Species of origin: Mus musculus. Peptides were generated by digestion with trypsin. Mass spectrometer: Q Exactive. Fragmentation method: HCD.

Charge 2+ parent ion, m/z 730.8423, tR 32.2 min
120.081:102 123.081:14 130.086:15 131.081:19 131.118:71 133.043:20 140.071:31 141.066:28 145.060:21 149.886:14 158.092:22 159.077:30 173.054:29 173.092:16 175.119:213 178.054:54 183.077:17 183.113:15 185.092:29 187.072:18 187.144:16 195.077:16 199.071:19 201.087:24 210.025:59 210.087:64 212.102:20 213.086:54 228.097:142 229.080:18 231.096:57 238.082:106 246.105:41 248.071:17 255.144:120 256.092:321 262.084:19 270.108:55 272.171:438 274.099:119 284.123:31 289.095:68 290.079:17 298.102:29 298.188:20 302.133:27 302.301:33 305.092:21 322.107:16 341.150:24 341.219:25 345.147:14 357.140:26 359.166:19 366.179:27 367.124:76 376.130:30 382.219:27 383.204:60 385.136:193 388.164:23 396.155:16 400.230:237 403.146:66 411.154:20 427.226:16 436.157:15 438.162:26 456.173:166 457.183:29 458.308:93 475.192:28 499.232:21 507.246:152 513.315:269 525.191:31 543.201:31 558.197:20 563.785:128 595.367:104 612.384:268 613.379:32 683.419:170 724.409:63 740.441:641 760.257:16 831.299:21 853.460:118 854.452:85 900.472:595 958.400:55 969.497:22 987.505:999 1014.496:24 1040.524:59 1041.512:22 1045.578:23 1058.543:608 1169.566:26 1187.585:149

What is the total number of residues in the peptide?
Number of residues: 14.

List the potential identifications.
DGTEASC(cam)GAVIQPR
Assignment confidence: very high

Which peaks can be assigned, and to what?
m/z 175.119: y1
m/z 272.171: y2
m/z 400.230: y3
m/z 513.315: y4
m/z 612.384: y5
m/z 683.419: y6
m/z 740.441: y7
m/z 900.472: y8
m/z 987.505: y9
m/z 1058.543: y10
m/z 1187.585: y11
m/z 173.054: b2
m/z 403.146: b4
m/z 158.092: y1-17
m/z 255.144: y2-17
m/z 382.219: y3-18
m/z 383.204: y3-17
m/z 969.497: y9-18
m/z 1040.524: y10-18
m/z 1041.512: y10-17
m/z 1169.566: y11-18
m/z 256.092: b3-18
m/z 385.136: b4-18
m/z 456.173: b5-18
m/z 543.201: b6-18
m/z 760.257: b8-18
m/z 831.299: b9-18
m/z 145.060: a2
m/z 131.081: int GT-28
m/z 141.066: int GT-18
m/z 159.077: int GT
m/z 173.092: int EA-28
m/z 183.077: int EA-18
m/z 201.087: int EA
m/z 213.086: int TE-18
m/z 231.096: int TE
m/z 248.071: int SC(cam)
m/z 284.123: int TEA-18
m/z 289.095: int C(cam)GA
m/z 302.133: int TEA
m/z 305.092: int SC(cam)G
m/z 341.219: int VIQ
m/z 376.130: int ASC(cam)G
m/z 388.164: int C(cam)GAV
m/z 133.043: C(cam) immonium

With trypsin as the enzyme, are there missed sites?
Count: 0.

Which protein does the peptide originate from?
Prostasin (Prss8, Q9ESD1), residues 31 to 44.

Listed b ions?
b2 and b4.

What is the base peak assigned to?
Assignment for m/z 987.505: y9, i.e. the last 9 residues (SCGAVIQPR), charge 1+.